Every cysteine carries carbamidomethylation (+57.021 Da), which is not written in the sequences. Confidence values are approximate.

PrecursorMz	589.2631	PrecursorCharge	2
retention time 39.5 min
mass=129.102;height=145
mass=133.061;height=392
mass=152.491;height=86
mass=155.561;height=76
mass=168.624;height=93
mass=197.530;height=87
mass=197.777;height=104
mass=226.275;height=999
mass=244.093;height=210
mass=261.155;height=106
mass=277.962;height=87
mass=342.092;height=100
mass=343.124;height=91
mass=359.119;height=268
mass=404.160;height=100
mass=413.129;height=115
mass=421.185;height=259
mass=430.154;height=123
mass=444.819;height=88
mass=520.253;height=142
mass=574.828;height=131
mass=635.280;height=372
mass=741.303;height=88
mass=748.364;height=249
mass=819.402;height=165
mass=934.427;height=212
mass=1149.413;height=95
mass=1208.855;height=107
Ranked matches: {"DQDAIDVCNK": "99%"}
Modifications: only the fixed ones; Chemical formula: C46H76N14O20S; Monoisotopic mass: 1176.5081 Da; Intensity explained: 50%; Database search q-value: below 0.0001; Precursor neutral mass: 1176.512 Da; Residues the ladder does not order: D1-Q2, N9-K10
Marked peaks:
mass=129.102;height=145 (y1-H2O)
mass=133.061;height=392 (unassigned)
mass=152.491;height=86 (unassigned)
mass=155.561;height=76 (unassigned)
mass=168.624;height=93 (unassigned)
mass=197.530;height=87 (unassigned)
mass=197.777;height=104 (unassigned)
mass=226.275;height=999 (unassigned)
mass=244.093;height=210 (b2)
mass=261.155;height=106 (y2)
mass=277.962;height=87 (unassigned)
mass=342.092;height=100 (b3-NH3)
mass=343.124;height=91 (unassigned)
mass=359.119;height=268 (b3)
mass=404.160;height=100 (y3-NH3)
mass=413.129;height=115 (b4-NH3)
mass=421.185;height=259 (y3)
mass=430.154;height=123 (b4)
mass=444.819;height=88 (unassigned)
mass=520.253;height=142 (y4)
mass=574.828;height=131 (unassigned)
mass=635.280;height=372 (y5)
mass=741.303;height=88 (unassigned)
mass=748.364;height=249 (y6)
mass=819.402;height=165 (y7)
mass=934.427;height=212 (y8)
mass=1149.413;height=95 (unassigned)
mass=1208.855;height=107 (unassigned)

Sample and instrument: The study's record names Synechocystis sp. PCC 6803 and Chlamydomonas reinhardtii. Sample conditions: extract: co-immunoprecipitation eluate, in-gel trypsin digest. Peptides were generated by digestion with trypsin. The spectra were recorded with HCD fragmentation.